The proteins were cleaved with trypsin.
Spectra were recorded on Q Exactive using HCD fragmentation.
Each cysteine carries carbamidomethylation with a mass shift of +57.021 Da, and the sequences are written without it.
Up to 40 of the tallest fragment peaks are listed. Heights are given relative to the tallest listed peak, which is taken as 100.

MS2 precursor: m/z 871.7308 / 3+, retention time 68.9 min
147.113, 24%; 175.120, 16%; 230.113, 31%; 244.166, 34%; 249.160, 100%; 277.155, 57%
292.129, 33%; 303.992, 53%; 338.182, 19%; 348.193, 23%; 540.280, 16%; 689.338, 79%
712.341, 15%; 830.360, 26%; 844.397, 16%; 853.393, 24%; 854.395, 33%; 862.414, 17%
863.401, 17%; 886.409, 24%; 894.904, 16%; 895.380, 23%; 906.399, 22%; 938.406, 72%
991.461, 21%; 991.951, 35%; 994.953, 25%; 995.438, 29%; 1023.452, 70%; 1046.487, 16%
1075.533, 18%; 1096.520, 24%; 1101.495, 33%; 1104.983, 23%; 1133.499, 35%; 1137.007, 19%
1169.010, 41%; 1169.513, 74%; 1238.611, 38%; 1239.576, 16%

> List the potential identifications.
LYAGYGLSETSGPHFM(+15.99)SSPYNYR, 99%

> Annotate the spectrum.
a2 249.160; y21++ M+1 1169.513; y16++ 938.406; y18++ 1023.452; b2 277.155; y21++ 1169.010; y20++ 1133.499; internal-YAG 292.129; y20-CH4SO++ 1101.495; y14++ 830.360; y17++ 994.953; y7 886.409; b3 348.193; y19++ 1104.983; y16-CH4SO++ 906.399; y18-CH4SO++ 991.461; y2 338.182; y1 175.120; y5 712.341

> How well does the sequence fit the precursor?
Taking 871.7287 as the calculated m/z, the error equals +2.4 ppm.

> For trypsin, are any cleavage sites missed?
The peptide contains none.